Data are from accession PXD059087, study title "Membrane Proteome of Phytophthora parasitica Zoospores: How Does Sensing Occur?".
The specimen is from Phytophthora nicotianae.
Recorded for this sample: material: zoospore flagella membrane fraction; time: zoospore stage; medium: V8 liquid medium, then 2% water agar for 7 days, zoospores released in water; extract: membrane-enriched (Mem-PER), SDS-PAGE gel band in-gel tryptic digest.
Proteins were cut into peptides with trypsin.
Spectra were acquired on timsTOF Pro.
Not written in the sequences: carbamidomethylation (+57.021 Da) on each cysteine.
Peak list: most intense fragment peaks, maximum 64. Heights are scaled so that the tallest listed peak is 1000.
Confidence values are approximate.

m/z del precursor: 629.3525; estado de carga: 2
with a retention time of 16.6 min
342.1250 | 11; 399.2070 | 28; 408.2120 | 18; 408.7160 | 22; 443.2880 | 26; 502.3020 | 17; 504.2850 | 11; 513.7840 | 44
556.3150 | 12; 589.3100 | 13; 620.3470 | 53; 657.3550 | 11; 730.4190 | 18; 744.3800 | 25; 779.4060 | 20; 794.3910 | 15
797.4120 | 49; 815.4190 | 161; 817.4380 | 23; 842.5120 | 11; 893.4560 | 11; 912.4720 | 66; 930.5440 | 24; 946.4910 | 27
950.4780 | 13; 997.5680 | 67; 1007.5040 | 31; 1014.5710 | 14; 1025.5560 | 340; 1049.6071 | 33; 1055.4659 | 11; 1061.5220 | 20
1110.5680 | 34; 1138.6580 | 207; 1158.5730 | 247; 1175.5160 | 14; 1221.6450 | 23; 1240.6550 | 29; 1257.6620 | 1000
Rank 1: HAPIHTSAPLLT
Confidence in the match: very high
Mass error: +2.2 ppm
Bonds covered: 6 of 11
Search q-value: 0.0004
From protein: ATP synthase subunit beta (AM587_10013144, W2GK80)
Residues: 131-142
Species: Phytophthora nicotianae
Order not shown by the fragments: H1-A2, P3-T6, L11-T12
Fragment matches: b10 = 1025.5560, b8 = 815.4190, a10 = 997.5680, b9 = 912.4720, precursor-H2O++ = 620.3470, b8-H2O = 797.4120, y10 = 1049.6071, b8-H2O++ = 399.2070, y4 = 443.2880, b7 = 744.3800, b8++ = 408.2120, b6 = 657.3550